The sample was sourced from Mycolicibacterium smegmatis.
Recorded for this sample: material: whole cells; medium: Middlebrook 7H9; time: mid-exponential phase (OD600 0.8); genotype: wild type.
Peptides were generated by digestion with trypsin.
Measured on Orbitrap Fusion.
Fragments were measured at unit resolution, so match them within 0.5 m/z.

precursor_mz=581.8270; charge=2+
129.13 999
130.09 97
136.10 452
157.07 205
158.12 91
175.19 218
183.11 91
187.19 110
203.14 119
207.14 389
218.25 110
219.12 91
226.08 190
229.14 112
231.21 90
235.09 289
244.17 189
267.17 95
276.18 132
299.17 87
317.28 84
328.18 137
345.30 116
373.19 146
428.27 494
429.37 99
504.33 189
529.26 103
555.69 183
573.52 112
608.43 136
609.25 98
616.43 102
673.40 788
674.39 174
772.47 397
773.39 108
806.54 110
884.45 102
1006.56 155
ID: GVSFVGSTPIAK (prob. 99%)
Elemental formula: C53H87N13O16 | Precursor error: +0.1 ppm | Backbone bonds with an ion: 7 of 11 | Species: Mycolicibacterium smegmatis | Precursor neutral mass: 1161.639 Da
Marked peaks: 129.13 -> a2; 157.07 -> b2; 218.25 -> y2; 226.08 -> b3-18; 244.17 -> b3; 373.19 -> b4-18; 428.27 -> y4; 429.37 -> y4+i; 529.26 -> y5 or b6-18; 616.43 -> y6; 673.40 -> y7; 674.39 -> y7+i; 772.47 -> y8; 773.39 -> y8+i; 1006.56 -> y10